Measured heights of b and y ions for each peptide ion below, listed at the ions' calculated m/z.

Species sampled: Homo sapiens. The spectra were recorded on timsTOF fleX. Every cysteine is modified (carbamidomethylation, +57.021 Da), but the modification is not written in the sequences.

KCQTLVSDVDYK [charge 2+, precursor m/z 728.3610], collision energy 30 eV
-----
[310.176,29] y2
[524.271,100] y4
[726.330,11] y6
[730.392,31] b6
[825.399,20] y7
[932.451,52] b8
[938.483,33] y8
[1031.519,43] b9
[1039.531,21] y9
[1146.546,21] b10
[1167.589,7] y10
[1309.609,33] b11
[1327.620,16] y11
-----

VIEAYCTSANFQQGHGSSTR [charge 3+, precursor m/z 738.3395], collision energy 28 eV
-----
[213.160,9] b2
[342.202,43] b3
[413.239,56] b4
[450.231,32] y4
[507.252,6] y5
[552.763,38] y10^2
[576.303,34] b5
[609.784,37] y11^2
[644.311,27] y6
[645.303,83] y12^2
[688.819,42] y13^2
[701.333,32] y7
[736.333,23] b6
[739.343,100] y14^2
[819.358,57] y15^2
[829.391,5] y8
[837.381,13] b7
[900.890,46] y16^2
[936.408,62] y17^2
[957.450,23] y9
[969.426,5] b18^2
[995.450,55] b9
[1000.929,76] y18^2
[1057.471,54] y19^2
[1109.493,33] b10
[1376.630,31] y13
-----

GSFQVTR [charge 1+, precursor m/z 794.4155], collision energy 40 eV
-----
[375.235,75] y3
[420.188,51] b4
[519.256,100] b5
[620.304,46] b6
[650.362,68] y5
-----

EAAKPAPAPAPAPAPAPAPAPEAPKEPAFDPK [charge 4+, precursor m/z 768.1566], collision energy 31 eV
-----
[400.219,52] b4
[585.319,96] b13^2
[736.399,54] b8
[747.385,95] y14^2
[831.430,92] y16^2
[904.489,67] b10
[999.520,100] y20^2
[1072.579,53] b12
-----